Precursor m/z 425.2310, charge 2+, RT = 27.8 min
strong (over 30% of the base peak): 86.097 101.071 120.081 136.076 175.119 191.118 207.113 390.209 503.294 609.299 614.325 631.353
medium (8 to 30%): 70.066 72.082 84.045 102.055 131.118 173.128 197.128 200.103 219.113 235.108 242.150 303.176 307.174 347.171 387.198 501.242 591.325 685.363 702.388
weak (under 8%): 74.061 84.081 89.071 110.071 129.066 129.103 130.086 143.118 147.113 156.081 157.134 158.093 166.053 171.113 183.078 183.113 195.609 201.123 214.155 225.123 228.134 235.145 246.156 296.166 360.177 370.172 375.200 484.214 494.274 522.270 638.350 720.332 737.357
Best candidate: FAQISGAR (0.75); FAQLSGAR (0.20)
I/L variants: identical fragment masses.
Precursor neutral mass: 848.447 Da
Peak annotations for the first candidate: 84.05 = Q-NH3 immonium; 86.10 = L/I immonium; 101.07 = Q immonium; 120.08 = F immonium; 129.07 = GA internal; 158.09 = y1-NH3; 173.13 = IS-CO internal; 175.12 = y1; 183.11 = IS-H2O internal; 191.12 = a2; 195.61 = y4++; 200.10 = AQ internal; 201.12 = IS internal; 214.16 = QI-CO internal; 219.11 = b2; 242.15 = QI internal; 246.16 = y2; 303.18 = y3; 307.17 = y6-H2O++; 347.17 = b3; 390.21 = y4; 503.29 = y5; 614.33 = y6-NH3; 631.35 = y6; 685.36 = y7-NH3; 702.39 = y7

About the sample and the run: This sample is of Methylocystis hydrogenophila origin. Sample conditions: strain: SC2; material: cells. Protein digestion was performed with trypsin. MS used: Q Exactive.